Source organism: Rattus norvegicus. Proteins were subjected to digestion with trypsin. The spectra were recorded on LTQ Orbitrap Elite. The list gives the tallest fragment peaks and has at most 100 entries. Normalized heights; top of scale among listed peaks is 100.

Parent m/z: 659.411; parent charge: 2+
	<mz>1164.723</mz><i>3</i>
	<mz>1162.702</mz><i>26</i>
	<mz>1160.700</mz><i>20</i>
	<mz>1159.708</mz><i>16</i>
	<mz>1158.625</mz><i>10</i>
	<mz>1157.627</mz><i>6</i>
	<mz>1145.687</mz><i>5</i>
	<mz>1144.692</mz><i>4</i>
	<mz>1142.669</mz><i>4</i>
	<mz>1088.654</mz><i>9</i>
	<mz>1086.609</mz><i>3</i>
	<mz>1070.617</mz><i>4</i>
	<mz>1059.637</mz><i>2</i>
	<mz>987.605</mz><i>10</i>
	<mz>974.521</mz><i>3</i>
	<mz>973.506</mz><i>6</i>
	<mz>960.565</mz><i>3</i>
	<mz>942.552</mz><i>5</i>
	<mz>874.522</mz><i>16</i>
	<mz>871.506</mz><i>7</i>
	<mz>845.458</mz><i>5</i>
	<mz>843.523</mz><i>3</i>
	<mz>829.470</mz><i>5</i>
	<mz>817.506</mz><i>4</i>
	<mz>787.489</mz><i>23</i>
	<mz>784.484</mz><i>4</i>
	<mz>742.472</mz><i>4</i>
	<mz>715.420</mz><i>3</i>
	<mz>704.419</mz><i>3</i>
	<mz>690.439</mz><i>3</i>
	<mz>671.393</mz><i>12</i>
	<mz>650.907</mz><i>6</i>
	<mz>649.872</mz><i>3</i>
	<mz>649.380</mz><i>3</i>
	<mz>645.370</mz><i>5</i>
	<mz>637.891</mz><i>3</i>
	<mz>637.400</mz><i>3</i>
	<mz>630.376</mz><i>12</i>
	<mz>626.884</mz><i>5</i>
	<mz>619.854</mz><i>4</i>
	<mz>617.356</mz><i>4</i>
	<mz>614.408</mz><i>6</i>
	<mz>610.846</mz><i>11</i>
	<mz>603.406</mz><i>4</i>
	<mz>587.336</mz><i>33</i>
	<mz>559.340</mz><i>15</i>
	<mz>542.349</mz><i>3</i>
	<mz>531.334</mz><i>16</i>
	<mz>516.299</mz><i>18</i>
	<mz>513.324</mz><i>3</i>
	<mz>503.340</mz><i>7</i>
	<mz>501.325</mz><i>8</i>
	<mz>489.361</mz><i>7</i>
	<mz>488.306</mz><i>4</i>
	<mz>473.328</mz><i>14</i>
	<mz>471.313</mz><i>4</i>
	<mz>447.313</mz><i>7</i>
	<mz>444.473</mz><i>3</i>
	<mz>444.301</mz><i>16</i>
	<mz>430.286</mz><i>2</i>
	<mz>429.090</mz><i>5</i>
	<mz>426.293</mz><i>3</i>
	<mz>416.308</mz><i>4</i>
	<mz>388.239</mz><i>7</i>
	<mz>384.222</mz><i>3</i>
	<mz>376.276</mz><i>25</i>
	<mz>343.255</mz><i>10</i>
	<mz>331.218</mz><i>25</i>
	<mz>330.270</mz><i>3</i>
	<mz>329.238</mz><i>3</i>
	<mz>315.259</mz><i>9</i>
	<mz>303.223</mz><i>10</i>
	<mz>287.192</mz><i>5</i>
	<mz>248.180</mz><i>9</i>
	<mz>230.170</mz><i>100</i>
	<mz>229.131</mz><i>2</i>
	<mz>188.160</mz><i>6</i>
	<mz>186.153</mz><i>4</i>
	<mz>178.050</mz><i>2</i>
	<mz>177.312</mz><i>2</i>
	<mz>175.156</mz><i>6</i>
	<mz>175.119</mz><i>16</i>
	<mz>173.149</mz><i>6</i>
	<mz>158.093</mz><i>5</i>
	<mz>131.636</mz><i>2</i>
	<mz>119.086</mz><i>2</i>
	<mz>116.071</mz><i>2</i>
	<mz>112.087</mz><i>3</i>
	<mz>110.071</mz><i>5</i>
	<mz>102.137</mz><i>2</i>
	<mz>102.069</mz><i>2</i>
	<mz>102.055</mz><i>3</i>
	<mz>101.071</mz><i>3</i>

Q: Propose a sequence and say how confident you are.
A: (+229.16)-TLSPSNLK(+229.16)
Reliability: 0.99

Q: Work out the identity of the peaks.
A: 376.276 y1 +K(+229.16); 489.361 y2 +L; 603.406 y3 +N; 690.439 y4 +S; 787.489 y5 +P; 874.522 y6 +S; 987.605 y7 +L; 331.218 b1 +(+229.16)-T; 444.301 b2 +L; 531.334 b3 +S; 715.420 b5 +PS; 829.470 b6 +N; 942.552 b7 +L; 426.293 b2-H2O; 513.324 b3-H2O; 303.223 a1; 416.308 a2; 503.340 a3; 230.170 tag ion

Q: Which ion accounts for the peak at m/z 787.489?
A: m/z 787.489 is due to y5, that is, the last 5 residues (PSNLK), charge 1+.

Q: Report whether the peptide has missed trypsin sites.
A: None present.